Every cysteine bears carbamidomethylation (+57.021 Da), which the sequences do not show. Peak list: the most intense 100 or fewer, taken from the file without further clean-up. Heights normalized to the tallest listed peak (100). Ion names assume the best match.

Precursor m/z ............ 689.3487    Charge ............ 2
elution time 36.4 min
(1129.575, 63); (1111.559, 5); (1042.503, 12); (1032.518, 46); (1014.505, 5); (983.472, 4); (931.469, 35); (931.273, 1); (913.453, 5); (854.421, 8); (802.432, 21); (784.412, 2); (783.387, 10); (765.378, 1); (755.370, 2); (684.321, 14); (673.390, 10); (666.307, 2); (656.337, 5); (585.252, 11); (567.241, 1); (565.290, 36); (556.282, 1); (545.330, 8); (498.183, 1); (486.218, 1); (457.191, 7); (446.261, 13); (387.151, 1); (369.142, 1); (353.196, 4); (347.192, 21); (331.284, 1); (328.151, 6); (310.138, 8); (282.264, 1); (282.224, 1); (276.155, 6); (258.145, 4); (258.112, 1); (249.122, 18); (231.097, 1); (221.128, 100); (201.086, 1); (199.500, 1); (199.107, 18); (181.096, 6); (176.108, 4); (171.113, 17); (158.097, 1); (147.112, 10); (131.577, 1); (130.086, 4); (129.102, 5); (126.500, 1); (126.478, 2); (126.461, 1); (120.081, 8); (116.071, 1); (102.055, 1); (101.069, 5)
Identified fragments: 147.112 is y1 +K | 276.155 is y2 +E | 347.192 is y3 +A | 446.261 is y4 +V | 545.330 is y5 +V | 673.390 is y6 +Q | 802.432 is y7 +E | 931.469 is y8 +E | 1032.518 is y9 +T | 1129.575 is y10 +P | 565.290 is y10^2 | 249.122 is b2 +TF | 129.102 is y1-18 | 130.086 is y1-17 | 258.145 is y2-18 | 784.412 is y7-18 | 913.453 is y8-18 | 1014.505 is y9-18 | 1111.559 is y10-18 | 556.282 is y10-18^2 | 221.128 is a2 | 171.113 is internal VA | 181.096 is internal PT-18 | 199.107 is internal PT | 201.086 is internal AE | 231.097 is internal TE | 310.138 is internal PTE-18 | 328.151 is internal PTE | 369.142 is internal EEQ-18 | 387.151 is internal EEQ | 457.191 is internal PTEE | 486.218 is internal EEQV | 585.252 is internal PTEEQ | 684.321 is internal PTEEQV | 102.055 is imm. E | 120.081 is imm. F
Rank 1: TFPTEEQVVAEK, probability 99%
Molecular formula: C61H96N14O22
Theoretical neutral mass: 1376.6824 Da
Mass error: +0.4 ppm
Protein: Uncharacterized protein (SMACR_08579, A0A8S8ZXX0)
Protein positions: 95-106
Residues the ladder does not order: T1-F2

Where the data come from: The material is from Sordaria macrospora. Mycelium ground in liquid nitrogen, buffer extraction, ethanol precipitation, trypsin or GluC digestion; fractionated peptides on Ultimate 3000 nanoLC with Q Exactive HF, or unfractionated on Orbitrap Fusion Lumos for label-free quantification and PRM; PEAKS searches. Experimental condition: strain: R19027 (wild type); genotype: wild type; genome: PRJNA391581; material: mycelium; time: 7 days; medium: BMM liquid medium; method: trypsin digestion, pH 8. The peptides result from digestion with trypsin.